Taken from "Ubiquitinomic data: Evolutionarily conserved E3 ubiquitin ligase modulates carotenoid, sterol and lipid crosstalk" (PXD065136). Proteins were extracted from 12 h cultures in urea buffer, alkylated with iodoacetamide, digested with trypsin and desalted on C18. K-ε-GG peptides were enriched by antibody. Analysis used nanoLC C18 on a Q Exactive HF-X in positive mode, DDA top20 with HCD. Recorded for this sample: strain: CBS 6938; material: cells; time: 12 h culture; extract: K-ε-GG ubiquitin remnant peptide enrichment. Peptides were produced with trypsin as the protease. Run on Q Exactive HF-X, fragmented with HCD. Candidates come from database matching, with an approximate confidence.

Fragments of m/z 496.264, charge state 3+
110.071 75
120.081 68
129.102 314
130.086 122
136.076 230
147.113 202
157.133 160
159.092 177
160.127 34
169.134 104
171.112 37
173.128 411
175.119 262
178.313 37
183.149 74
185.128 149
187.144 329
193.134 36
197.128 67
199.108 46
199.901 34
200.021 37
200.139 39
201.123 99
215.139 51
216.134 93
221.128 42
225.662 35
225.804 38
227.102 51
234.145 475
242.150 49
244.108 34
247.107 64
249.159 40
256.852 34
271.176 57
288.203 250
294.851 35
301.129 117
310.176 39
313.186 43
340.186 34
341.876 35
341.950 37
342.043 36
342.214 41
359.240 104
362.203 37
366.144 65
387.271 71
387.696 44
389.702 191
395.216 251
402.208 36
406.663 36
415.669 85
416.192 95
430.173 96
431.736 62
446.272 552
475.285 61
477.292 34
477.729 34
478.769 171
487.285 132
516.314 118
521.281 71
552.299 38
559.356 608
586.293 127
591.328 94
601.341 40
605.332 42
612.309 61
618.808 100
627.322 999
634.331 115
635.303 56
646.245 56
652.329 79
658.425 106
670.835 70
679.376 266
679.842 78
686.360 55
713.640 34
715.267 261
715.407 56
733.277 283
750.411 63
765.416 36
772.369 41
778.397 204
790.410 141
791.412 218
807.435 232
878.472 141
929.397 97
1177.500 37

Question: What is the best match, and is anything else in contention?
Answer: RDGSLGWLRPDSK
Estimated probability: 99%

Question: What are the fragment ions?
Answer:
* 129.102 = y1-H2O
* 130.086 = y1-NH3
* 147.113 = y1
* 159.092 = imm(W)
* 216.134 = y2-H2O
* 234.145 = y2
* 416.192 = b4
* 521.281 = b9 2+
* 586.293 = b6
* 618.808 = b11-NH3 2+
* 627.322 = b11 2+
* 670.835 = b12 2+
* 715.407 = y6
* 772.369 = b7

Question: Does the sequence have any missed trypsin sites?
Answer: 1, C-terminal to R1.

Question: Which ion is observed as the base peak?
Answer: Ion: b11 2+. m/z: 627.322. Corresponds to the first 11 residues (RDGSLGWLRPD), charge 2+.